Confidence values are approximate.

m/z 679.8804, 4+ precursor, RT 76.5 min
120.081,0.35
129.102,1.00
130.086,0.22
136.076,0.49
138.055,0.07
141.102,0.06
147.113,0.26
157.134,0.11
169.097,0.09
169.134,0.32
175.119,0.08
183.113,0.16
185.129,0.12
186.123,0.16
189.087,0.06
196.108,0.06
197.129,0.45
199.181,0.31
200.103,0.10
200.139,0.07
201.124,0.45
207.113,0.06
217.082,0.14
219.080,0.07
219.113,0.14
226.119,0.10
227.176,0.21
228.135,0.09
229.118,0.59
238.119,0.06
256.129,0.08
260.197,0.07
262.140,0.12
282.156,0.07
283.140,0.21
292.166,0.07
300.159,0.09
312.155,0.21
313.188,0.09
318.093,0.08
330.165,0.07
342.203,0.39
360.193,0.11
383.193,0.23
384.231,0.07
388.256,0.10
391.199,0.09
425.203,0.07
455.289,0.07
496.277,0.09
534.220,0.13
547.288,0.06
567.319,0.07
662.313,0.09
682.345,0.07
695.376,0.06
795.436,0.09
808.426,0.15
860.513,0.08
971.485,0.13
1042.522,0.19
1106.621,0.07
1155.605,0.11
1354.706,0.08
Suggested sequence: IDILINGKPVDALAQLAYKPSAYDK (strong, 90%)
Modified residues: none
Theoretical neutral mass: 2715.4847 Da
Precursor mass error: +2.9 ppm
Share of listed intensity explained: 53%
Bond coverage: 11 of 24
From protein: Elongation factor 4 (lepA, P60794)
Location: 487-511
Organism: Treponema denticola
Neutral mass: 2715.492 Da
Order not fixed by the main ion series: I1-D2, I5-L13, A14-Q15, K19-A22
Peak assignments:
120.081,0.35 = unassigned
129.102,1.00 = y1-H2O+
130.086,0.22 = y1-NH3+
136.076,0.49 = imm Y
138.055,0.07 = unassigned
141.102,0.06 = unassigned
147.113,0.26 = y1+
157.134,0.11 = unassigned
169.097,0.09 = unassigned
169.134,0.32 = unassigned
175.119,0.08 = unassigned
183.113,0.16 = unassigned
185.129,0.12 = unassigned
186.123,0.16 = unassigned
189.087,0.06 = unassigned
196.108,0.06 = unassigned
197.129,0.45 = unassigned
199.181,0.31 = unassigned
200.103,0.10 = unassigned
200.139,0.07 = unassigned
201.124,0.45 = a2+
207.113,0.06 = unassigned
217.082,0.14 = unassigned
219.080,0.07 = unassigned
219.113,0.14 = unassigned
226.119,0.10 = unassigned
227.176,0.21 = unassigned
228.135,0.09 = unassigned
229.118,0.59 = b2+
238.119,0.06 = internal-PSA-H2O
256.129,0.08 = internal-PSA
260.197,0.07 = unassigned
262.140,0.12 = y2+
282.156,0.07 = unassigned
283.140,0.21 = unassigned
292.166,0.07 = unassigned
300.159,0.09 = internal-DAL
312.155,0.21 = internal-PVD
313.188,0.09 = internal-LAQ
318.093,0.08 = unassigned
330.165,0.07 = unassigned
342.203,0.39 = b3+
360.193,0.11 = unassigned
383.193,0.23 = internal-PVDA
384.231,0.07 = unassigned
388.256,0.10 = unassigned
391.199,0.09 = unassigned
425.203,0.07 = y3+
455.289,0.07 = b4+
496.277,0.09 = internal-PVDAL
534.220,0.13 = internal-PSAYD
547.288,0.06 = unassigned
567.319,0.07 = unassigned
662.313,0.09 = y6-H2O+
682.345,0.07 = unassigned
695.376,0.06 = unassigned
795.436,0.09 = unassigned
808.426,0.15 = y7+
860.513,0.08 = unassigned
971.485,0.13 = y8+
1042.522,0.19 = y9+
1106.621,0.07 = unassigned
1155.605,0.11 = y10+
1354.706,0.08 = y12+

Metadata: Taxonomy: Treponema denticola ATCC 35405. The sample: strain: ATCC 35405. The digesting enzyme was trypsin. MS2 spectra: HCD, acquired on Q Exactive.